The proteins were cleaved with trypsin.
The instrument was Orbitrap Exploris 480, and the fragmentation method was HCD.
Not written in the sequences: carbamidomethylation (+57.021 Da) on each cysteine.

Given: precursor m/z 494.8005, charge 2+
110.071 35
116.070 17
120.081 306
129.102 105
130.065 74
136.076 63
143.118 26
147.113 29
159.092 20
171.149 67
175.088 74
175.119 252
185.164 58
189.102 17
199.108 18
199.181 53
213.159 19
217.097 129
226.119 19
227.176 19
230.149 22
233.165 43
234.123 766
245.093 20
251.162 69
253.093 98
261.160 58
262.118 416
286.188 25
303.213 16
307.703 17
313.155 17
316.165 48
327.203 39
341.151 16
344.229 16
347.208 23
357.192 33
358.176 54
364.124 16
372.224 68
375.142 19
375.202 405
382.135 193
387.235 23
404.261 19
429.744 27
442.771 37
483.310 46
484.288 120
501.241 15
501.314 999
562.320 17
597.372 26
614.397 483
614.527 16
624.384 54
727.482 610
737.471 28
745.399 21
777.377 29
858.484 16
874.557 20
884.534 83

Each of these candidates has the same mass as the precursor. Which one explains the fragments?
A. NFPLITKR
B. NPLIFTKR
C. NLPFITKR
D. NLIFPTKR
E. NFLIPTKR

E, i.e. NFLIPTKR. Totals of matched b and y ions: 6 for A, 4 for B, 4 for C, 6 for D and 11 for E.

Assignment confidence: firm
Fragment matches:
mz,ion
501.314,y4
234.123,a2
727.482,y6
614.397,y5
262.118,b2
375.202,b3
120.081,imm(F)
175.119,y1
484.288,y4-NH3
251.162,y4++
261.160,FL internal
358.176,b3-NH3
199.181,LI-CO internal
233.165,FL-CO internal
327.203,PTK internal
357.192,b3-H2O
597.372,y5-NH3
286.188,y2-NH3
387.235,y3-NH3
347.208,a3
230.149,TK internal
874.557,y7
245.093,b2-NH3
227.176,LI internal
404.261,y3
199.108,PT internal
307.703,y5++
303.213,y2